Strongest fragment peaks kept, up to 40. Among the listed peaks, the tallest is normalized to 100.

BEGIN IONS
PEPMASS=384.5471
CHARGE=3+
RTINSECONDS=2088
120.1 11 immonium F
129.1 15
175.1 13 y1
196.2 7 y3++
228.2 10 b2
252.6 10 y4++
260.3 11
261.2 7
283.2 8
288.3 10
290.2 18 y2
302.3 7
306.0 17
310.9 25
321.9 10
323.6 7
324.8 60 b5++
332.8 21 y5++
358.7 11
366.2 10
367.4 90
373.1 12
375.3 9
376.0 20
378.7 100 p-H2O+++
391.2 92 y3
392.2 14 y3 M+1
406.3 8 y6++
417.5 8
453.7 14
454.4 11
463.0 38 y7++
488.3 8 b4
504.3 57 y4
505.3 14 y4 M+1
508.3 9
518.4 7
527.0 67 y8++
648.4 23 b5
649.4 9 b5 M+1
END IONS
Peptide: VKLFC(+57.02)LTDR, probability 99%
Modifications: carbamidomethylation on C5 | Elemental formula: C51H86N14O14S | Monoisotopic mass: 1150.6169 Da | Share of listed intensity explained: 65% | Backbone bonds with an ion: 8 of 8 | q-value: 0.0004 | Order not fixed by the main ion series: none

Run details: Sample conditions: run type: standard; material: synthetic tryptic peptide pool. MS/MS on Orbitrap Fusion ETD, fragmentation by CID. Fragment tolerance: 0.5 m/z. Origin: chemical peptide synthesis.